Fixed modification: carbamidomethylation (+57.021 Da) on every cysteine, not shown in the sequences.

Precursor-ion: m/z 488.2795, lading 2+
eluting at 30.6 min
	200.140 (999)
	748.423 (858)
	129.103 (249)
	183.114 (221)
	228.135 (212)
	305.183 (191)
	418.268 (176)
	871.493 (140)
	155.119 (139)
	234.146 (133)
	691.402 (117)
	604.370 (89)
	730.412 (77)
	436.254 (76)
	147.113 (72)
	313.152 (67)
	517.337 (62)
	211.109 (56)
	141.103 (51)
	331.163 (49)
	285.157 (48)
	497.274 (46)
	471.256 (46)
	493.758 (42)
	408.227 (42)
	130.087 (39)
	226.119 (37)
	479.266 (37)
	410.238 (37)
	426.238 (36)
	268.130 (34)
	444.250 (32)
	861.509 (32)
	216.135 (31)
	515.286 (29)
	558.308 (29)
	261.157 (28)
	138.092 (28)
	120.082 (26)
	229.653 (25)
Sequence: NLGSSVLASK, probability 0.99
Mods: none
Molecular formula: C41H74N12O15
Precursor mass error: +4.9 ppm
Intensity explained: 74%
Bonds covered: 9 of 9
Species: Homo sapiens
Precursor neutral mass: 974.544 Da
Stretches of unproven order: none
What each peak is:
	200.140 (999) a2
	748.423 (858) y8
	129.103 (249) y1-H2O
	183.114 (221) unknown
	228.135 (212) b2
	305.183 (191) y3
	418.268 (176) y4
	871.493 (140) unknown
	155.119 (139) unknown
	234.146 (133) y2
	691.402 (117) y7
	604.370 (89) y6
	730.412 (77) y8-H2O
	436.254 (76) unknown
	147.113 (72) y1
	313.152 (67) unknown
	517.337 (62) y5
	211.109 (56) b2-NH3
	141.103 (51) unknown
	331.163 (49) int(GSSV)
	285.157 (48) b3
	497.274 (46) unknown
	471.256 (46) unknown
	493.758 (42) unknown
	408.227 (42) unknown
	130.087 (39) y1-NH3
	226.119 (37) unknown
	479.266 (37) unknown
	410.238 (37) unknown
	426.238 (36) unknown
	268.130 (34) b3-NH3
	444.250 (32) unknown
	861.509 (32) y9
	216.135 (31) y2-H2O
	515.286 (29) unknown
	558.308 (29) unknown
	261.157 (28) unknown
	138.092 (28) unknown
	120.082 (26) unknown
	229.653 (25) unknown

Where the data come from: Organism: Homo sapiens. The peptide ions were fragmented by HCD.